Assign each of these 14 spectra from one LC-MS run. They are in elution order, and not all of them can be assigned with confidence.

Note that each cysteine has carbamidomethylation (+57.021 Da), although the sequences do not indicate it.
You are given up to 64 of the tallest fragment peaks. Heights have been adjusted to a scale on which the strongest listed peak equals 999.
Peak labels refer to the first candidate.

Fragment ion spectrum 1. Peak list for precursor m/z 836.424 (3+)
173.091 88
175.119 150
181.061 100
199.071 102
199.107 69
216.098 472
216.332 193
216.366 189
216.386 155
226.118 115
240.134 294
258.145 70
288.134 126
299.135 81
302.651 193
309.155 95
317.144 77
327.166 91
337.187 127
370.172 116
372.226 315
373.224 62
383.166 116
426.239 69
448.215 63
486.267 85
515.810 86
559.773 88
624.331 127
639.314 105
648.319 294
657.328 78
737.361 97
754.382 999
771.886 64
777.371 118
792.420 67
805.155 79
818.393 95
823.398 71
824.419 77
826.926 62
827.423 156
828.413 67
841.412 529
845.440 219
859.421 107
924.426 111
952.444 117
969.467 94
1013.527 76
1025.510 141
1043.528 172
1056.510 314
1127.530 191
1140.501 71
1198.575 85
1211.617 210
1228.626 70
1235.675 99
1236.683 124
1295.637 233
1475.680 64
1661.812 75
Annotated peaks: 173.09 [internal-TA] | 199.07 [b2-NH3] | 199.11 [internal-PT] | 216.10 [b2] | 226.12 [internal-PQ] | 240.13 [internal-APA] | 258.15 [y2-NH3] | 299.14 [b3-H2O] | 317.14 [b3] | 327.17 [internal-PAAS] | 337.19 [internal-PAPA] | 370.17 [b4-H2O] | 372.23 [y3] | 383.17 [internal-PGNN] | 486.27 [y4] | 639.31 [y13-H2O++] | 648.32 [y13++] | 657.33 [y6] | 737.36 [y7-NH3] | 754.38 [y7] | 823.40 [y8-H2O] | 824.42 [b17-H2O++] | 827.42 [b8-H2O] | 828.41 [b8-NH3] | 841.41 [y8] | 845.44 [b8] | 952.44 [y9-NH3] | 969.47 [y9] | 1025.51 [b10-H2O] | 1043.53 [b10] | 1056.51 [y10] | 1127.53 [y11] | 1198.58 [y12] | 1211.62 [b12] | 1295.64 [y13] | 1661.81 [y17]
Leading candidate: SQTASLKEPTPAPAASQSPGNNPQK with an M+1 precursor (confidence 0.99)
PTMs: none
Elemental formula: C105H172N32O39
Cleavages seen: 14 of 24

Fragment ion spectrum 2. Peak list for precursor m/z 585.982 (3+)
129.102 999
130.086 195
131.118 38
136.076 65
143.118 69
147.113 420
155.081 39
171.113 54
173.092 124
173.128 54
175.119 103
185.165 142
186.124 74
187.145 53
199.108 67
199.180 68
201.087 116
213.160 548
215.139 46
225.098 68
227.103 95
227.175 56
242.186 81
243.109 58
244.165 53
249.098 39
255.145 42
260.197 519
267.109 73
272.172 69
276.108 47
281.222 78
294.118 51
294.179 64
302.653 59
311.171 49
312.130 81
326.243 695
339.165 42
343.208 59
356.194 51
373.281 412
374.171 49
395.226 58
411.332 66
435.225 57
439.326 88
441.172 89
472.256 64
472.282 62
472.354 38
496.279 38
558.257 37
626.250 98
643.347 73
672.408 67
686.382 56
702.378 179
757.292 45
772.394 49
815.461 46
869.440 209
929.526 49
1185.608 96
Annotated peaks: 173.09 [a2] | 175.12 [y1] | 201.09 [b2] | 255.15 [y2-NH3] | 272.17 [y2] | 343.21 [y3] | 472.26 [y4] | 686.38 [y6] | 1185.61 [y11]
Leading candidate: AELAGKPTETATLEAPR with an M+1 precursor (confidence 0.75)

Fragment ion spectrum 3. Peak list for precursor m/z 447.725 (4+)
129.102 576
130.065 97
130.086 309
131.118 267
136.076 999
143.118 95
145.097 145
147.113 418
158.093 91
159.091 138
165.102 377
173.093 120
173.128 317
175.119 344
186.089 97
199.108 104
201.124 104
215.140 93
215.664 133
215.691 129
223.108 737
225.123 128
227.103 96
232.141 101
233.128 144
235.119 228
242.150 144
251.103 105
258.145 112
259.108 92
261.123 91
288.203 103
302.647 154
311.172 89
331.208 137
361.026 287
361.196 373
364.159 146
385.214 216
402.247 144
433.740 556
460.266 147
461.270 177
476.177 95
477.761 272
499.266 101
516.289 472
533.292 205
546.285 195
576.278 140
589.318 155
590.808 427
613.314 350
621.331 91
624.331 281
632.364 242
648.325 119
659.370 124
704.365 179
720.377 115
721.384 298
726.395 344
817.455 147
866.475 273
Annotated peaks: 129.10 [y1-H2O] | 130.09 [y1-NH3] | 136.08 [imm(Y)] | 147.11 [y1] | 159.09 [imm(W)] | 223.11 [y3-NH3++] | 225.12 [b2-NH3] | 242.15 [b2] | 258.15 [y2-H2O] | 311.17 [b3-H2O] | 364.16 [internal-PEH] | 477.76 [y7++] | 576.28 [y4] | 590.81 [y9++] | 648.33 [y10++] | 704.37 [y5] | 817.46 [y6]
Leading candidate: LQSYDPEHIKNWEK with an M+1 precursor (confidence 0.99)
PTMs: none
Elemental formula: C81H119N21O25
Cleavages seen: 8 of 13

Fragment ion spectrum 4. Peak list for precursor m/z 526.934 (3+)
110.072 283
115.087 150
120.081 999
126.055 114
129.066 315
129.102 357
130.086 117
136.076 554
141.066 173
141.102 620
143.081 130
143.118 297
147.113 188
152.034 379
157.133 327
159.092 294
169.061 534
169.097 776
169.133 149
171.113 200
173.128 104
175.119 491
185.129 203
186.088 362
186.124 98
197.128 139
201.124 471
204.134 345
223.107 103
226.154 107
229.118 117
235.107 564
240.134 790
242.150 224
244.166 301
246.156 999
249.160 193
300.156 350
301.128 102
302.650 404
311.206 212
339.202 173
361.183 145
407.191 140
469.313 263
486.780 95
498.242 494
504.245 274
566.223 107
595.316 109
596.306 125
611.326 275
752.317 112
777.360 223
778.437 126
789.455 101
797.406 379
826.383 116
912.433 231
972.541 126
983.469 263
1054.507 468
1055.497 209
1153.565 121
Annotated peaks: 110.07 [imm(H)] | 159.09 [imm(W)] | 169.06 [b2-NH3] | 175.12 [y1] | 186.09 [b2] | 240.13 [internal-PAA] | 242.15 [internal-AAV] | 246.16 [y2] | 339.20 [internal-PAAV] | 361.18 [y3] | 498.24 [y4] | 595.32 [b7] | 611.33 [y5] | 797.41 [y6] | 912.43 [y7] | 983.47 [y8] | 1054.51 [y9] | 1153.57 [y10]
Leading candidate: GQPAAVAADWIHDAR with an M+1 precursor (confidence 0.99)
PTMs: none
Elemental formula: C69H104N22O21
Cleavages seen: 11 of 14

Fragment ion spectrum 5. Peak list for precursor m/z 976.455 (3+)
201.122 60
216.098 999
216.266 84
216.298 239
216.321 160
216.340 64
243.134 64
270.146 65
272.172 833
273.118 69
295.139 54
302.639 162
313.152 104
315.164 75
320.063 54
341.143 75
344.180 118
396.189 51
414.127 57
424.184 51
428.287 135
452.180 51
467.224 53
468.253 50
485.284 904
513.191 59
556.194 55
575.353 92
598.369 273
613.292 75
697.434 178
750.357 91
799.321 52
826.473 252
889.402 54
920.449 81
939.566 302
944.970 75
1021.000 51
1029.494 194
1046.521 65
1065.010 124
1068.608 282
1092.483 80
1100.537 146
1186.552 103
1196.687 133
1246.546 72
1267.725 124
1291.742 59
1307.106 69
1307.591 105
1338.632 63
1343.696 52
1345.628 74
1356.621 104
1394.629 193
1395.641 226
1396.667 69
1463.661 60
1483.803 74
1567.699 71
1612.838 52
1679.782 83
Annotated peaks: 216.10 [b2] | 243.13 [internal-EL] | 315.16 [b3] | 341.14 [internal-VN[Ammonia-loss]GS] | 452.18 [b5-NH3] | 468.25 [y4-NH3] | 485.28 [y4] | 598.37 [y5] | 697.43 [y6] | 799.32 [b9] | 826.47 [y7] | 939.57 [y8] | 1021.00 [y18-NH3++] | 1029.49 [y18++] | 1065.01 [y19++] | 1068.61 [y9] | 1100.54 [y20++] | 1186.55 [y22++] | 1196.69 [y10] | 1267.73 [y11] | 1307.11 [y25++] | 1356.62 [y26++] | 1483.80 [y13] | 1612.84 [y14]
Leading candidate: SQVN[Ammonia-loss]GSGDAASQDDESEAKELEVIPNVR (confidence 0.70)

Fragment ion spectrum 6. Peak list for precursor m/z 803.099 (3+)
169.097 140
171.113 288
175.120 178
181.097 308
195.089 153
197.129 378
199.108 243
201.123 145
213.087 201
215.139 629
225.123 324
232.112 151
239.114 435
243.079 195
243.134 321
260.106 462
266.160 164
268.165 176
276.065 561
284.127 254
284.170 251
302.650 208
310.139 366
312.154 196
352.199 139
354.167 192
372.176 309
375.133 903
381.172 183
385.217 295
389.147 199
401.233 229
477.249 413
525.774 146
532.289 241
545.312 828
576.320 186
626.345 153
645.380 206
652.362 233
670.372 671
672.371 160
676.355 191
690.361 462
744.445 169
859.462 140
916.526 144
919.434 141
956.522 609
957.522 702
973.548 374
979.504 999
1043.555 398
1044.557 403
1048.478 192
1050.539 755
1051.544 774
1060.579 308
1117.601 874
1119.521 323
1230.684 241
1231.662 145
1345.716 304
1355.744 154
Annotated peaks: 201.12 [b3++] | 266.16 [y2-H2O] | 284.17 [y2] | 310.14 [internal-PPD] | 312.15 [internal-PDV] | 385.22 [y3] | 401.23 [b3] | 525.77 [b10++] | 532.29 [y4] | 645.38 [y5] | 652.36 [b6-H2O] | 670.37 [b6] | 744.45 [y6] | 859.46 [y7] | 956.52 [y8] | 957.52 [y8 iso1] | 979.50 [b9] | 1043.56 [y9] | 1044.56 [y9 iso1] | 1050.54 [b10] | 1051.54 [b10 iso1]
Leading candidate: MLRPATPPDAPTLSPDVLFTHK with an M+3 precursor (confidence 0.99)
PTMs: none
Elemental formula: C109H174N28O31S
Cleavages seen: 12 of 21

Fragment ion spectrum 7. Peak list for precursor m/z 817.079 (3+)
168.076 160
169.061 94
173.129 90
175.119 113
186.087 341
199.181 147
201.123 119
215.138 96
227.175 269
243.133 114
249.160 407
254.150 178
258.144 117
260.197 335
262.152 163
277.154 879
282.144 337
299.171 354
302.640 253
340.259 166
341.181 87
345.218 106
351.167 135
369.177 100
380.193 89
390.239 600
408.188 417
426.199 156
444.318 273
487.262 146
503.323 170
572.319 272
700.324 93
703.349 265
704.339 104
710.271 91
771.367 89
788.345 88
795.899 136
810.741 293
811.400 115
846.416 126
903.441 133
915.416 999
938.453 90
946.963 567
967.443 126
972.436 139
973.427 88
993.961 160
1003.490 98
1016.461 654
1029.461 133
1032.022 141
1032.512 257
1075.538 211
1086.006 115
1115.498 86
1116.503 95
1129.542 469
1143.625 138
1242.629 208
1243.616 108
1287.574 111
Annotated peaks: 168.08 [b2-H2O] | 169.06 [b2-NH3] | 186.09 [b2] | 258.14 [internal-GLS] | 260.20 [y2] | 282.14 [b3-NH3] | 299.17 [b3] | 369.18 [b4-NH3] | 426.20 [b5-NH3] | 444.32 [y4] | 572.32 [y10++] | 795.90 [y15++] | 810.74 [prec-H2O+++] | 846.42 [y16++] | 903.44 [y17++] | 938.45 [y18-NH3++] | 946.96 [y18++] | 993.96 [b20-H2O++] | 1003.49 [y19++] | 1029.46 [b21-H2O++] | 1032.02 [y20++] | 1032.51 [b11] | 1075.54 [y21++] | 1086.01 [b22-H2O++] | 1143.63 [y10] | 1287.57 [b14-H2O]
Leading candidate: QGLSGISNTSSSADLRDEADALLK with an M+1 precursor (confidence 0.99)
PTMs: none
Elemental formula: C100H170N30O41
Cleavages seen: 12 of 23

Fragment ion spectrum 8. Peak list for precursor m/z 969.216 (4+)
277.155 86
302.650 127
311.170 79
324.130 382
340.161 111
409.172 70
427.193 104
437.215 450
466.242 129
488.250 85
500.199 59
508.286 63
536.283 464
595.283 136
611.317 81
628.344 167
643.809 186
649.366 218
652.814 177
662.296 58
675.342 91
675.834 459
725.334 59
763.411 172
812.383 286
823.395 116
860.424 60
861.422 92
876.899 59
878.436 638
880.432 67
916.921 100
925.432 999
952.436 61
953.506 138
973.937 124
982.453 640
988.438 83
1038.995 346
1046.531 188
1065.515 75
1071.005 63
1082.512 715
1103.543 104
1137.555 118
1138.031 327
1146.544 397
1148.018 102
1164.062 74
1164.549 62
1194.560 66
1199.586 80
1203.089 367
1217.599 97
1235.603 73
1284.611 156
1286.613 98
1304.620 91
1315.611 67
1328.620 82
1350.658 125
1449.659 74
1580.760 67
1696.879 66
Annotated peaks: 277.16 [internal-YL] | 324.13 [b3] | 340.16 [internal-PAGN] | 427.19 [internal-PAGNS] | 437.22 [b4] | 466.24 [y3] | 488.25 [b9++] | 500.20 [internal-PEGTD] | 508.29 [a5] | 536.28 [b5] | 595.28 [y4] | 611.32 [y9++] | 643.81 [b13-H2O++] | 649.37 [b6] | 652.81 [b13++] | 675.83 [y10++] | 725.33 [b14-H2O++] | 763.41 [b7] | 812.38 [y13++] | 823.40 [y6] | 860.42 [b8-H2O] | 861.42 [b8-H2O iso1] | 876.90 [y14++] | 878.44 [b8] | 916.92 [y15-NH3++] | 925.43 [y15++] | 952.44 [y7] | 973.94 [y16-NH3++] | 982.45 [y16++] | 1039.00 [y17++] | 1046.53 [b10] | 1065.52 [y8] | 1082.51 [y18++] | 1103.54 [b11] | 1138.03 [y19-NH3++] | 1146.54 [y19++] | 1194.56 [y20-NH3++] | 1199.59 [b12-H2O] | 1203.09 [y20++] | 1217.60 [b12] | 1284.61 [y21++] | 1286.61 [b13-H2O] | 1304.62 [b13] | 1350.66 [y10] | 1449.66 [b14-H2O] | 1580.76 [b15]
Leading candidate: DAHLVLNDPAGNSYLQSLNPEGTDERLEVEEYQR with an M+2 precursor (confidence 0.99)
PTMs: none
Elemental formula: C165H255N47O61
Cleavages seen: 26 of 33

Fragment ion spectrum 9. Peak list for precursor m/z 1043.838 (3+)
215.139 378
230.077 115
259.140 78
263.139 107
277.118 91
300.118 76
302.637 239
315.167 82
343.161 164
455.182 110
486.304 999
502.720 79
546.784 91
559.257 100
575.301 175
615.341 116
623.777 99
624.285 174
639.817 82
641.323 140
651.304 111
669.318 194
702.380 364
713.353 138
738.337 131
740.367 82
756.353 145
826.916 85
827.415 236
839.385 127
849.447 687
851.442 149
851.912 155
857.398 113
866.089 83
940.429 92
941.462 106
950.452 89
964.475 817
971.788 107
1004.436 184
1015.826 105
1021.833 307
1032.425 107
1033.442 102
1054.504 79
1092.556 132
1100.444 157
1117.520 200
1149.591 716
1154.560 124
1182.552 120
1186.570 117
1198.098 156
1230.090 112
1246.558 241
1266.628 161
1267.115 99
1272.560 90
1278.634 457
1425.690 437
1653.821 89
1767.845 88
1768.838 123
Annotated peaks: 215.14 [b2] | 259.14 [y2-NH3] | 277.12 [internal-FE] | 315.17 [internal-EGK] | 486.30 [y4] | 502.72 [b9++] | 546.78 [y9++] | 559.26 [b10++] | 575.30 [y10++] | 615.34 [y5] | 623.78 [b11++] | 639.82 [y11++] | 641.32 [a6] | 651.30 [b6-H2O] | 669.32 [b6] | 702.38 [y6] | 713.35 [y12++] | 738.34 [b7-H2O] | 756.35 [b7] | 827.42 [y14++] | 839.39 [b8-H2O] | 849.45 [y7] | 857.40 [b8] | 941.46 [y16++] | 964.48 [y8] | 971.79 [y25+++] | 1004.44 [b9] | 1021.83 [prec-CH4SO+++] | 1092.56 [y9] | 1117.52 [b10] | 1149.59 [y10] | 1186.57 [y20++] | 1230.09 [y21++] | 1246.56 [b11] | 1278.63 [y11] | 1425.69 [y12] | 1653.82 [y14] | 1768.84 [y15]
Leading candidate: TLSTEHSTM[Oxidation]IEIDN[Deamidated]LFEGKDFSEPLTR with an M+2 precursor (confidence 0.85)
PTMs: oxidation on M9 and deamidation on N14
Elemental formula: C135H211N33O50S
Cleavages seen: 18 of 26

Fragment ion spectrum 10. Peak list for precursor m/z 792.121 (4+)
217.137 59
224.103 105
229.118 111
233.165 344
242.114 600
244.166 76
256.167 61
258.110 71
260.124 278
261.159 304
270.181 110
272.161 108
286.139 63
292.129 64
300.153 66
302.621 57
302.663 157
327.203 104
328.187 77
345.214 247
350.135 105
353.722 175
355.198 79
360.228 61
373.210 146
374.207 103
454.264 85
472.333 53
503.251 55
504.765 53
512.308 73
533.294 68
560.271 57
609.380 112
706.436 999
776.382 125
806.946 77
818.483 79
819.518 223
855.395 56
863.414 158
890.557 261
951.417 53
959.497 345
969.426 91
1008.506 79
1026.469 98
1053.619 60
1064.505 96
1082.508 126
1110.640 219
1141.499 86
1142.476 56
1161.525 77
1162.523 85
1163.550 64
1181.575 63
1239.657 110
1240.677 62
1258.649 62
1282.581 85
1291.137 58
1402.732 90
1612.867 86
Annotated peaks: 242.11 [b3-H2O] | 258.11 [internal-EGA] | 260.12 [b3] | 286.14 [internal-VEG] | 345.21 [a4] | 355.20 [b4-H2O] | 373.21 [b4] | 454.26 [b5-H2O] | 533.29 [y4] | 776.38 [y7] | 863.41 [y8] | 1026.47 [y9] | 1141.50 [y10] | 1161.53 [y19++]
Leading candidate: ASTIVEGALEEDERDIFFDYSGADKEEK with an M+2 precursor (confidence 0.90)
PTMs: none
Elemental formula: C137H207N33O53
Cleavages seen: 8 of 27

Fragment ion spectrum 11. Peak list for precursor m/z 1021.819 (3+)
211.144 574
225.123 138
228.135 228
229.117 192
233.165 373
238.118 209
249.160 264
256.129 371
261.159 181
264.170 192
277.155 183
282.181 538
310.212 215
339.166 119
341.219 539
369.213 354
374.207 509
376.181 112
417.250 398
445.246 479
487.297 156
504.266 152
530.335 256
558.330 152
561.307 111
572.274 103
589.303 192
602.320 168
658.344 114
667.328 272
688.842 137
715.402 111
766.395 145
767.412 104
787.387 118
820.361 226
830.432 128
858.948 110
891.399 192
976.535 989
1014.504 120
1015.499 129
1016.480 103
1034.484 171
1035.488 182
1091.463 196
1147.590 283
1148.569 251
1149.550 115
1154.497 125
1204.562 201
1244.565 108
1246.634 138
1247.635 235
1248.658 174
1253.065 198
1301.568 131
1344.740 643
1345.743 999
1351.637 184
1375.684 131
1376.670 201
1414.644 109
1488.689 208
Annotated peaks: 264.17 [b3-H2O] | 282.18 [b3] | 417.25 [a4] | 445.25 [b4] | 530.34 [a5] | 558.33 [b5] | 820.36 [y8] | 891.40 [y9] | 1204.56 [y12] | 1253.07 [y24++] | 1351.64 [y13] | 1488.69 [y14]
Leading candidate: APIYLGSSEDVDEVVHFLAEAGKGDNCVA with an M+1 precursor (confidence 0.90)
PTMs: only the fixed ones
Elemental formula: C133H204N34O47S
Cleavages seen: 8 of 28

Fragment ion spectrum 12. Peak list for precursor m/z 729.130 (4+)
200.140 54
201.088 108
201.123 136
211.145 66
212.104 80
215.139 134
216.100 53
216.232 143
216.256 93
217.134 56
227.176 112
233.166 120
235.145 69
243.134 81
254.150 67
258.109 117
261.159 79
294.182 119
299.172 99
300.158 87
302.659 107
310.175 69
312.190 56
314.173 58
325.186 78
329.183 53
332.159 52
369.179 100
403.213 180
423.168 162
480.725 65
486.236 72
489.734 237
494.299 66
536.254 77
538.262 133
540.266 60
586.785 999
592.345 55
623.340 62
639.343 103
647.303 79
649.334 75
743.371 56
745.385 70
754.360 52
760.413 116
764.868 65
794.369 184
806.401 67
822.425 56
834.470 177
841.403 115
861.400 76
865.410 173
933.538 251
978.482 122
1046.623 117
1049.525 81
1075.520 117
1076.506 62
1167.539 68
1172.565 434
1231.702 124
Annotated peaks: 254.15 [internal-GVP] | 258.11 [internal-AEG] | 294.18 [internal-VPP] | 300.16 [b3] | 314.17 [internal-AIE] | 369.18 [y6-NH3++] | 403.21 [y3] | 480.73 [y8-H2O++] | 486.24 [b4] | 489.73 [y8++] | 538.26 [y9++] | 540.27 [y4] | 586.79 [y10++] | 639.34 [y5] | 743.37 [b7] | 754.36 [y6] | 764.87 [y14++] | 841.40 [y7] | 1075.52 [y9] | 1172.57 [y10]
Leading candidate: ADIWSLGITAIELAEGVPPHSDVHPMR with an M+2 precursor (confidence 0.90)
PTMs: none
Elemental formula: C130H203N35O39S
Cleavages seen: 12 of 26

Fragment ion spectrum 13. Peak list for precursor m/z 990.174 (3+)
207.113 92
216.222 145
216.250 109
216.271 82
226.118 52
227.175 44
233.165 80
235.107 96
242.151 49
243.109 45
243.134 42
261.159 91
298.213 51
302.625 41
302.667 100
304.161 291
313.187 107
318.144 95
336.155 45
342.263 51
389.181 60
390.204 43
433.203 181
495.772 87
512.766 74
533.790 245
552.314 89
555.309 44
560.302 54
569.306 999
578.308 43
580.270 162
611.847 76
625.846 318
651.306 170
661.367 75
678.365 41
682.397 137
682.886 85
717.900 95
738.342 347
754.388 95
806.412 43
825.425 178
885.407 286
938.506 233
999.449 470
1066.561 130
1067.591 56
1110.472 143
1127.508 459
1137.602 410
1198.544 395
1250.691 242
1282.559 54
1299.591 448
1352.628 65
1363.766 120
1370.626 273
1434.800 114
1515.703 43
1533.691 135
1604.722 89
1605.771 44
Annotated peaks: 207.11 [internal-AY-CO] | 227.18 [internal-LL] | 233.17 [a2] | 235.11 [internal-AY] | 242.15 [internal-IQ] | 243.11 [internal-QN] | 243.13 [internal-LE] | 261.16 [b2] | 298.21 [internal-ALL] | 304.16 [y2] | 313.19 [internal-QAI] | 318.14 [internal-YAT-H2O] | 336.16 [internal-YAT] | 390.20 [b3] | 433.20 [y3] | 533.79 [b9++] | 560.30 [b10-H2O++] | 569.31 [b10++] | 580.27 [y4] | 625.85 [b11++] | 651.31 [y5] | 717.90 [b13++] | 738.34 [y6] | 754.39 [b6] | 825.43 [b7] | 885.41 [y7] | 938.51 [b8] | 999.45 [y8] | 1066.56 [b9] | 1110.47 [y9-NH3] | 1127.51 [y9] | 1137.60 [b10] | 1198.54 [y10] | 1250.69 [b11] | 1282.56 [y11-NH3] | 1299.59 [y11] | 1352.63 [y12-H2O] | 1363.77 [b12] | 1370.63 [y12] | 1434.80 [b13] | 1533.69 [y13] | 1604.72 [y14]
Leading candidate: FLEVHQAIQALLAYATAQNFSAFEER with an M+1 precursor (confidence 0.99)
PTMs: none
Elemental formula: C136H203N35O40
Cleavages seen: 21 of 25

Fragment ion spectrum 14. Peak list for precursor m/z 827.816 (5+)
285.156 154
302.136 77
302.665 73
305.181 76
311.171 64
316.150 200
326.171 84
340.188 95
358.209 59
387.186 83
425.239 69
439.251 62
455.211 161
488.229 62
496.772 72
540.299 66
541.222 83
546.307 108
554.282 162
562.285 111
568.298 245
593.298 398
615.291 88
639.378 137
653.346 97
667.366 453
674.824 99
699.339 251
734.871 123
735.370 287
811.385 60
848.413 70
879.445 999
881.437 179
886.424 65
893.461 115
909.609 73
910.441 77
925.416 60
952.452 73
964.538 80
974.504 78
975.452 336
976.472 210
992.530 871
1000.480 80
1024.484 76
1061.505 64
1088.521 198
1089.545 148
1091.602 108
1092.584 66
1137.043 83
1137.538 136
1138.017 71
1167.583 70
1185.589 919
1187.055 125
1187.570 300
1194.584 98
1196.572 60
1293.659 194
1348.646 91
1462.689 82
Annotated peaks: 285.16 [internal-NGI] | 302.14 [internal-VSD] | 305.18 [y3] | 316.15 [internal-SDL] | 326.17 [internal-DLP] | 340.19 [internal-PIE] | 358.21 [internal-PLF] | 387.19 [internal-SDLA] | 425.24 [internal-PDLV] | 439.25 [b4] | 455.21 [internal-PIED] | 488.23 [y8++] | 554.28 [b5] | 562.29 [y5] | 568.30 [internal-PIEDL] | 593.30 [y10++] | 667.37 [b6] | 674.82 [y11++] | 699.34 [y6] | 879.45 [b8] | 910.44 [y24+++] | 964.54 [a9] | 974.50 [b9-H2O] | 975.45 [y8] | 976.47 [y17-H2O++] | 992.53 [b9] | 1088.52 [y9] | 1091.60 [b10] | 1138.02 [y19++] | 1167.58 [y10-H2O] | 1185.59 [y10] | 1187.57 [y20++] | 1194.58 [y32+++] | 1293.66 [b12] | 1348.65 [y11] | 1462.69 [y12]
Leading candidate: VPIEDLPDLVSDLANGIVSW[Dioxidation]HDALANYPLFEHQEASK (confidence 0.75)

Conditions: The sample under study is from Echinococcus multilocularis. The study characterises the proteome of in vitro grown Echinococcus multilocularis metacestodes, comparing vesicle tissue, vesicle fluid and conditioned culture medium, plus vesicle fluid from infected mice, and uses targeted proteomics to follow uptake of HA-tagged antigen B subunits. Recorded for this sample: material: metacestode vesicle tissue; method: nanoLC C18, Q Exactive, data-dependent label-free. Proteins were proteolysed with trypsin. Dissociation method: HCD.